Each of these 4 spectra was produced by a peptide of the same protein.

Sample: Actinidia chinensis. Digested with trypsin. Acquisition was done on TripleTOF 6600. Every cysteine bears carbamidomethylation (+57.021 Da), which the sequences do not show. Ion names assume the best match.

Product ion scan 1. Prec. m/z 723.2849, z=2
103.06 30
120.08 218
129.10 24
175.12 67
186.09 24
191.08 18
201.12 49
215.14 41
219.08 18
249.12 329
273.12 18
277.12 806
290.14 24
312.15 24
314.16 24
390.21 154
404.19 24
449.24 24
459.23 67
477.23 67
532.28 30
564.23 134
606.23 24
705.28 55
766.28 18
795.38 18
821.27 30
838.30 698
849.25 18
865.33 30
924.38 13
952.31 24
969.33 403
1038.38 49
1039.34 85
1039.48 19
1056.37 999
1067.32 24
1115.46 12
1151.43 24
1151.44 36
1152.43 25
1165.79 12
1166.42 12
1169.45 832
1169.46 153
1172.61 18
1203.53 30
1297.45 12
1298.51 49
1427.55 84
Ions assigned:
| m/z | ion |
|---|---|
| 120.08 | imm(F) |
| 175.12 | y1 |
| 201.12 | internal-LS |
| 249.12 | a2 |
| 273.12 | y2-NH3 |
| 277.12 | b2 |
| 290.14 | y2 |
| 390.21 | b3 |
| 404.19 | y3 |
| 449.24 | a4 |
| 459.23 | b4-H2O |
| 477.23 | b4 |
| 564.23 | y4 |
| 705.28 | b6-NH3 |
| 821.27 | y6-NH3 |
| 838.30 | y6 |
| 865.33 | b7-NH3 |
| 952.31 | y7-NH3 |
| 969.33 | y7 |
| 1039.34 | y8-NH3 |
| 1056.37 | y8 |
| 1151.44 | y9-H2O |
| 1152.43 | y9-NH3 |
| 1169.45 | y9 |
| 1298.51 | y10 |
Best hit: FELSMNCCNDR
Est. probability: 99%

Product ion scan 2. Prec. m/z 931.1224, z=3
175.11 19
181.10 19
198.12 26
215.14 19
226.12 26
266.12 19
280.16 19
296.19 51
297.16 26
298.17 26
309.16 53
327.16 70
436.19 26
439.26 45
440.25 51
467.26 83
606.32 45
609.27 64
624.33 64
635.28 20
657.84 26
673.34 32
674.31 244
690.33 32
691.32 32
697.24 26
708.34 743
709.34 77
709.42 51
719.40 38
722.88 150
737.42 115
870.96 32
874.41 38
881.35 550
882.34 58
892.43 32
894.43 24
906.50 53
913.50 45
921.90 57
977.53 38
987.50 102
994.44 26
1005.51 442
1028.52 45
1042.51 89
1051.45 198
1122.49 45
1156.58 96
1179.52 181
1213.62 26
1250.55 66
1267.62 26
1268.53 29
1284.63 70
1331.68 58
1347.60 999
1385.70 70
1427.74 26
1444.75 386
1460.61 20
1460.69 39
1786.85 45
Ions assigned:
| m/z | ion |
|---|---|
| 226.12 | internal-PAG |
| 266.12 | b2 |
| 297.16 | internal-PAGA |
| 309.16 | internal-PTQ-H2O |
| 327.16 | internal-PTQ |
| 436.19 | y3 |
| 440.25 | internal-LPTQ |
| 609.27 | b5 |
| 657.84 | b12-NH3 2+ |
| 674.31 | y13 2+ |
| 690.33 | b6-H2O |
| 691.32 | b6-NH3 |
| 708.34 | b6 |
| 722.88 | b13 2+ |
| 870.96 | b17 2+ |
| 874.41 | b8-H2O |
| 881.35 | y7 |
| 892.43 | b8 |
| 987.50 | b9-H2O |
| 994.44 | y8 |
| 1005.51 | b9 |
| 1042.51 | y20 2+ |
| 1051.45 | y9 |
| 1122.49 | y10 |
| 1179.52 | y11 |
| 1250.55 | y12 |
| 1331.68 | b12 |
| 1347.60 | y13 |
| 1427.74 | b13-NH3 |
| 1444.75 | b13 |
| 1460.69 | y14 |
| 1786.85 | y17 |
Best hit: HQSQQVPSLPTQLPAGAGLPSCTECK
Est. probability: 99%

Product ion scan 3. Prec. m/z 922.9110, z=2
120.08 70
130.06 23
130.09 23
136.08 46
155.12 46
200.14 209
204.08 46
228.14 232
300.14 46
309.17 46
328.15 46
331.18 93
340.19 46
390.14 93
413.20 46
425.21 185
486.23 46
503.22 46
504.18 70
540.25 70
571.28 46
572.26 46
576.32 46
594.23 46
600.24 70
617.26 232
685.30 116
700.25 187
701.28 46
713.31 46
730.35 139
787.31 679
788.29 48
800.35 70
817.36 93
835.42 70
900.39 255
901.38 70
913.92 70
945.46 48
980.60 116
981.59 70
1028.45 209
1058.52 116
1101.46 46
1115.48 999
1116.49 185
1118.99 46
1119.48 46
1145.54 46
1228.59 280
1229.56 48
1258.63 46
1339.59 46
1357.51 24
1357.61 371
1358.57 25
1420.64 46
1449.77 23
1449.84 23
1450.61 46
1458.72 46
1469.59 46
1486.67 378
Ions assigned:
| m/z | ion |
|---|---|
| 136.08 | imm(Y) |
| 200.14 | a2 |
| 228.14 | b2 |
| 331.18 | a3 |
| 425.21 | y3 |
| 503.22 | internal-LMEE |
| 540.25 | y4 |
| 600.24 | b5-NH3 |
| 617.26 | b5 |
| 713.31 | b6-NH3 |
| 730.35 | b6 |
| 787.31 | y6 |
| 800.35 | b7-NH3 |
| 817.36 | b7 |
| 900.39 | y7 |
| 913.92 | parent-H2O 2+ |
| 1028.45 | y8 |
| 1058.52 | b9 |
| 1115.48 | y9 |
| 1145.54 | b10 |
| 1339.59 | y11-H2O |
| 1357.61 | y11 |
| 1420.64 | b12 |
| 1486.67 | y12 |
Best hit: NLMEEISQISCDSYR
Est. probability: 99%

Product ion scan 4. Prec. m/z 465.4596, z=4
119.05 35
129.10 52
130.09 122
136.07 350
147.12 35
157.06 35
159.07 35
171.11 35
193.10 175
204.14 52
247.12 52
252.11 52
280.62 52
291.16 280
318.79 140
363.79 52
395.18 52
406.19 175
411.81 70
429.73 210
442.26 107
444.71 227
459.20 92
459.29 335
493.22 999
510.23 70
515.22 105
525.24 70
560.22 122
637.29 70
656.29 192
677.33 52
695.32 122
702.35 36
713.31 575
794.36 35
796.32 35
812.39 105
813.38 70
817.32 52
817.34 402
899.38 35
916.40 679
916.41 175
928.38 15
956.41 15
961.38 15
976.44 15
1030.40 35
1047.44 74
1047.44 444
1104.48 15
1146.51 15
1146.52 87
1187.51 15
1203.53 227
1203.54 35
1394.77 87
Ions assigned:
| m/z | ion |
|---|---|
| 129.10 | y1-H2O |
| 136.07 | imm(Y) |
| 204.14 | y2 |
| 247.12 | y5 2+ |
| 252.11 | b2 |
| 280.62 | b5 2+ |
| 291.16 | y3 |
| 406.19 | y4 |
| 493.22 | y5 |
| 515.22 | b9-H2O 2+ |
| 656.29 | y6 |
| 713.31 | y7 |
| 794.36 | y8-H2O |
| 812.39 | y8 |
| 817.34 | b7 |
| 899.38 | b8-NH3 |
| 916.40 | b8 |
| 1030.40 | b9-NH3 |
| 1047.44 | b9 |
| 1146.51 | b10 |
| 1203.53 | b11 |
Best hit: NHNGHQEVMVGYSDSGK
Est. probability: 99%

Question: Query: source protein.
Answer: phosphoenolpyruvate carboxylase (CEY00_Acc28561, A0A2R6PH86).

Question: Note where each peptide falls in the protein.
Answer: FELSMNCCNDR (304-314), HQSQQVPSLPTQLPAGAGLPSCTECK (347-372), NHNGHQEVMVGYSDSGK (711-727), NLMEEISQISCDSYR (837-851).

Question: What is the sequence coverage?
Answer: Out of 1060 residues, 69; that is 7%.